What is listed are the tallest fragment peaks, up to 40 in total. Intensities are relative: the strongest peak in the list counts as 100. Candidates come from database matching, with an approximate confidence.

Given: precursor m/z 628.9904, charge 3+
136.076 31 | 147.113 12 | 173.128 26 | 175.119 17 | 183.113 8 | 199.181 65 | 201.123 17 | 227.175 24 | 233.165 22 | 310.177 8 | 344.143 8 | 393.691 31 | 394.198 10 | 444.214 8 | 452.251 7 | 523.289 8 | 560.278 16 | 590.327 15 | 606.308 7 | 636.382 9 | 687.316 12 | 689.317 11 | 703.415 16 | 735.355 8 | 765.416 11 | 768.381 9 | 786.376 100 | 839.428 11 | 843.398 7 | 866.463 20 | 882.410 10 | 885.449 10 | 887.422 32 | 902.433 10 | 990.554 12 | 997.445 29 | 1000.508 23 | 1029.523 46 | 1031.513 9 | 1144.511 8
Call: VTELDEVVITPEQQER, 99%
Chemical formula: C80H133N21O31; Theoretical neutral mass: 1883.9476 Da; Bond coverage: 9 of 15; Measured neutral mass: 1883.949 Da
Peak assignments:
* 173.128 = a2
* 175.119 = y1
* 183.113 = b2-H2O
* 201.123 = b2
* 344.143 = DEV internal
* 393.691 = y6++
* 444.214 = y7++
* 560.278 = y4
* 687.316 = b6
* 689.317 = y5
* 768.381 = b7-H2O
* 786.376 = b7
* 885.449 = b8
* 887.422 = y7
* 1000.508 = y8

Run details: Source species: Maribacter sp. MAR_2009_72. Recorded for this sample: strain: MAR_2009_72 (DSM 29384); material: cells; medium: HaHa_100V with 0.3 g/L casamino acids; treatment: galactose; dose: 2 g/L; time: harvest at OD600 0.25. The digest was prepared with trypsin. The spectra come from Q Exactive HF, and fragmentation was by HCD.